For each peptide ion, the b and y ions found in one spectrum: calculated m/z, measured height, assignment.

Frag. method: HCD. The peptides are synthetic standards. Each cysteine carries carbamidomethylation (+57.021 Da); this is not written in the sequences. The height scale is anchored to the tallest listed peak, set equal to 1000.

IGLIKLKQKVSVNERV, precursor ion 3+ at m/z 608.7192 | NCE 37
118.086,152 [y1]
171.113,457 [b2]
274.187,130 [y2]
284.197,338 [b3]
511.858,71 [b9^2+]
517.273,145 [y4]
525.376,58 [b5]
593.849,168 [y10^2+]
616.341,192 [y5]
650.391,133 [y11^2+]
703.373,1000 [y6]
714.438,343 [y12^2+]
770.980,126 [y13^2+]
802.442,546 [y7]
856.033,166 [y15^2+]
930.537,282 [y8]
1058.595,177 [y9]
1186.690,137 [y10]

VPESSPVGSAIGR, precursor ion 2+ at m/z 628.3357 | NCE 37
175.119,57 [y1]
197.128,158 [b2]
232.140,51 [y2]
326.171,72 [b3]
345.224,30 [y3]
378.722,75 [y8^2+]
413.203,28 [b4]
416.262,36 [y4]
422.238,14 [y9^2+]
500.235,18 [b5]
503.294,45 [y5]
560.315,287 [y6]
578.801,148 [y12^2+]
597.288,10 [b6]
659.383,109 [y7]
756.436,1000 [y8]
843.468,274 [y9]
911.447,3 [b10]
930.500,638 [y10]
1024.531,5 [b11]
1059.543,381 [y11]
1156.596,79 [y12]

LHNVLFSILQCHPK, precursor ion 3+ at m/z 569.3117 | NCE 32
147.113,231 [y1]
244.166,416 [y2]
251.150,505 [b2]
335.160,65 [y5^2+]
365.193,177 [b3]
381.224,173 [y3]
391.703,198 [y6^2+]
406.227,104 [b7^2+]
448.245,79 [y7^2+]
464.262,403 [b4]
491.761,66 [y8^2+]
541.255,384 [y4]
577.346,456 [b5]
669.314,559 [y5]
724.414,226 [b6]
782.398,1000 [y6]
811.446,334 [b7]
895.482,251 [y7]
924.530,151 [b8]
982.514,261 [y8]
1129.582,162 [y9]

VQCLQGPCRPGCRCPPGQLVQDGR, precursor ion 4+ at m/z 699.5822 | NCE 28
175.119,16 [y1]
228.134,211 [b2]
232.140,225 [y2]
388.165,68 [b3]
475.226,45 [y4]
501.249,16 [b4]
574.294,41 [y5]
687.378,21 [y6]
704.000,87 [y18^3+]
723.007,246 [y19^3+]
765.693,180 [y20^3+]
803.388,166 [y21^3+]
848.904,27 [y15^2+]
856.732,1000 [y22^3+]
899.418,57 [y23^3+]
1066.564,22 [y10]

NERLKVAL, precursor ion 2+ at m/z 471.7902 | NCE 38
132.102,463 [y1]
203.139,404 [y2]
244.093,130 [b2]
321.190,50 [b5^2+]
370.724,257 [b6^2+]
400.194,255 [b3]
406.243,80 [b7^2+]
414.769,31 [y7^2+]
513.278,163 [b4]
641.373,1000 [b5]
740.441,166 [b6]
811.478,60 [b7]
828.530,30 [y7]

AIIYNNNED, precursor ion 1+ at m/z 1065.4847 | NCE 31
185.128,1000 [b2]
263.087,36 [y2]
298.213,974 [b3]
377.130,145 [y3]
461.276,124 [b4]
491.173,69 [y4]
575.319,54 [b5]
605.216,77 [y5]
689.362,89 [b6]
768.279,71 [y6]
932.447,32 [b8]

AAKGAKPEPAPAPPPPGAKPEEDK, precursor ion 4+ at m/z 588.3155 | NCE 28
143.081,25 [b2]
262.140,73 [y2]
271.176,16 [b3]
309.142,4 [y5^2+]
312.695,5 [b7^2+]
328.198,11 [b4]
340.194,13 [b11^3+]
363.873,16 [b12^3+]
373.190,5 [y6^2+]
377.216,46 [b8^2+]
388.868,3 [y11^3+]
391.182,5 [y3]
396.224,121 [b13^3+]
399.235,54 [b5]
408.709,3 [y7^2+]
421.219,239 [y12^3+]
425.743,60 [b9^2+]
428.575,30 [b14^3+]
460.926,5 [b15^3+]
461.261,458 [b10^2+]
477.249,373 [y14^3+]
485.746,20 [y9^2+]
500.928,4 [y15^3+]
509.788,65 [b11^2+]
527.330,26 [b6]
533.279,49 [y16^3+]
534.272,135 [y10^2+]
545.306,1000 [b12^2+]
582.798,179 [y11^2+]
593.833,59 [b13^2+]
608.644,8 [y18^3+]
617.278,66 [y5]
624.383,6 [b7]
631.325,945 [y12^2+]
642.359,21 [b14^2+]
651.342,31 [y19^3+]
666.843,52 [y13^2+]
675.021,4 [y20^3+]
690.885,4 [b15^2+]
694.029,52 [y21^3+]
697.041,17 [b22^3+]
715.370,268 [y14^2+]
735.383,9 [b23^3+]
736.727,13 [y22^3+]
745.373,7 [y6]
750.888,25 [y15^2+]
753.425,69 [b8]
767.922,7 [b17^2+]
799.415,40 [y16^2+]
803.441,19 [b18^2+]
816.410,3 [y7]
850.478,9 [b9]
873.431,26 [y8]
912.462,5 [y18^2+]
921.515,161 [b10]
970.484,173 [y9]
1067.537,97 [y10]
1089.605,32 [b12]
1164.589,43 [y11]
1261.642,11 [y12]

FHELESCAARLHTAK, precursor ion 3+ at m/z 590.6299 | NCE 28
147.113,91 [y1]
218.150,48 [y2]
285.135,455 [b2]
319.198,39 [y3]
398.743,11 [y7^2+]
414.177,125 [b3]
456.257,16 [y4]
514.277,16 [y9^2+]
527.261,34 [b4]
557.793,46 [y10^2+]
622.314,109 [y11^2+]
656.304,27 [b5]
657.817,17 [b11^2+]
678.856,321 [y12^2+]
726.346,58 [b12^2+]
743.378,1000 [y13^2+]
776.870,39 [b13^2+]
811.907,33 [y14^2+]
812.388,89 [b14^2+]
1114.579,13 [y10]
1314.626,13 [b11]